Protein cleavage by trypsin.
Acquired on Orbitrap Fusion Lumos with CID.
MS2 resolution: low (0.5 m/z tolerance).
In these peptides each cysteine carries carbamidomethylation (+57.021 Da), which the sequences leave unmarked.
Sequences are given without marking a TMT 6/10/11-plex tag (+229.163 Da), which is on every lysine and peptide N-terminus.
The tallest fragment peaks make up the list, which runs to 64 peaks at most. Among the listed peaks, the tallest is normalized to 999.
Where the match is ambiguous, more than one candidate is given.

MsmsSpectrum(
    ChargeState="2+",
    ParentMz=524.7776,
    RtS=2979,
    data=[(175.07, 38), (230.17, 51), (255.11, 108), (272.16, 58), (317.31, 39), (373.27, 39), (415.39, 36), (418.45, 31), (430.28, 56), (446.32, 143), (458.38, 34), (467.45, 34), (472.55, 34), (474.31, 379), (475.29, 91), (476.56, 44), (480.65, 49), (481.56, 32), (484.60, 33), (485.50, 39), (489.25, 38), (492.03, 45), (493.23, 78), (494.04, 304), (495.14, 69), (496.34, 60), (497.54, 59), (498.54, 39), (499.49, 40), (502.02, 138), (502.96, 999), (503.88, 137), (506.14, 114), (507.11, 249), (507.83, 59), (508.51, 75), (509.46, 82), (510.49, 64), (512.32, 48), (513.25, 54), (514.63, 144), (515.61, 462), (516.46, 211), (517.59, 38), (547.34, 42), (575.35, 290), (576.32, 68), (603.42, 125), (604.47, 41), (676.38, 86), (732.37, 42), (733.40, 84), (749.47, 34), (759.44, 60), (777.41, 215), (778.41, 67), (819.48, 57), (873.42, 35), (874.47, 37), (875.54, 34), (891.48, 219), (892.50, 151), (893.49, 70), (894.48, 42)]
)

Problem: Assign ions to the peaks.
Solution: {"175.07": "y1", "255.11": "y2-NH3", "272.16": "y2", "317.31": "b1", "373.27": "y3", "446.32": "b2", "474.31": "y4", "475.29": "y4 isotope", "515.61": "precursor-H2O++", "547.34": "a3", "575.35": "b3", "576.32": "b3 isotope", "603.42": "y5", "604.47": "y5 isotope", "676.38": "b4", "732.37": "y6", "749.47": "a5", "759.44": "b5-H2O", "777.41": "b5", "778.41": "b5 isotope", "874.47": "b6"}

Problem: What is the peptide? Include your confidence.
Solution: SEETTPR
Chance of being right: 99%
Could also be: none

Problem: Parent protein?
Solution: Uncharacterized protein (Synpcc7942_1674, Q31ML5), residues 2 to 8.

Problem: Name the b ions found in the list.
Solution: b1, b2, b3, b4, b5 and b6.

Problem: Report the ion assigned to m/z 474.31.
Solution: m/z 474.31: y4, the last 4 residues (TTPR), charge 1+.